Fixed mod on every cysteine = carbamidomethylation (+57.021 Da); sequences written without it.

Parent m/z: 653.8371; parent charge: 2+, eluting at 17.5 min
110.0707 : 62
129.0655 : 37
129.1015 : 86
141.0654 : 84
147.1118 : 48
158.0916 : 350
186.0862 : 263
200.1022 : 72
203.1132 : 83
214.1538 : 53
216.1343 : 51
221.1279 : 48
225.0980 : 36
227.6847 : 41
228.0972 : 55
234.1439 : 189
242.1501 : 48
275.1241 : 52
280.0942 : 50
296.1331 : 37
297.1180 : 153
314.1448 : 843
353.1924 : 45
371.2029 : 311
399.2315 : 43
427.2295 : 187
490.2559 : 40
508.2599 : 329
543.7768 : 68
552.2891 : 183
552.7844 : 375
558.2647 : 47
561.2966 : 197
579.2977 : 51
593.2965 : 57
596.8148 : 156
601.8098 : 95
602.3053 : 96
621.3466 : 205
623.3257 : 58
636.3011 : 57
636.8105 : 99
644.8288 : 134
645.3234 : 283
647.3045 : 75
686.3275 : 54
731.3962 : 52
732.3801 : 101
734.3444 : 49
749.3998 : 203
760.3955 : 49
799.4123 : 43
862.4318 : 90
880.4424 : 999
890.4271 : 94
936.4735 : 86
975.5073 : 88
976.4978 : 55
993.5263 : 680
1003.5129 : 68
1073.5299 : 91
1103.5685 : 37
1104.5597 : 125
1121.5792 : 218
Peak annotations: y1 147.11 | y2 234.14 | y3 371.20 | y4 508.26 | y5 621.35 | y6 749.40 | y7 880.44 | y8 993.53 | y9 1121.58 | y9++ 561.30 | y10++ 596.81 | b2 186.09 | b3 314.14 | b4 427.23 | b5 558.26 | b6 686.33 | b7 799.41 | b8 936.47 | b9 1073.53 | y1-H2O 129.10 | y2-H2O 216.13 | y3-H2O 353.19 | y4-H2O 490.26 | y6-H2O 731.40 | y6-NH3 732.38 | y7-H2O 862.43 | y8-H2O 975.51 | y8-NH3 976.50 | y9-H2O 1103.57 | y9-NH3 1104.56 | y9-H2O++ 552.29 | y9-NH3++ 552.78 | b3-H2O 296.13 | b3-NH3 297.12 | a2 158.09 | a4 399.23 | precursor-H2O++ 644.83 | precursor-NH3++ 645.32 | int. AQ 200.10 | int. QI-CO 214.15 | int. HS 225.10 | int. QI 242.15 | int. HH 275.12 | immonium H 110.07
Hits:
  NAQIMQLHHSK (99%)
Modifications: none
Molecular formula: C55H91N19O16S
Calculated mass: 1305.6612 Da
Mass error: -1.2 ppm
Bonds covered: 10 of 10
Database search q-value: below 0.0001
Observed mass: 1305.660 Da
Cleavage: one end was not made by the enzyme

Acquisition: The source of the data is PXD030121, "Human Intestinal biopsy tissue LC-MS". Material from Homo sapiens was analysed. Biopsy ground in liquid nitrogen, TCA/acetone precipitation, urea solubilisation, reduction/alkylation, trypsin digestion; EASY-nLC 1200 nanoflow LC, Orbitrap Exploris 480, label-free. Sample details: material: colon biopsy tissue; clinical group: severe ulcerative colitis; treatment: none (no infliximab history). The enzyme used for digestion was trypsin. Peptides were fragmented with HCD and the spectra were recorded on Orbitrap Exploris 480.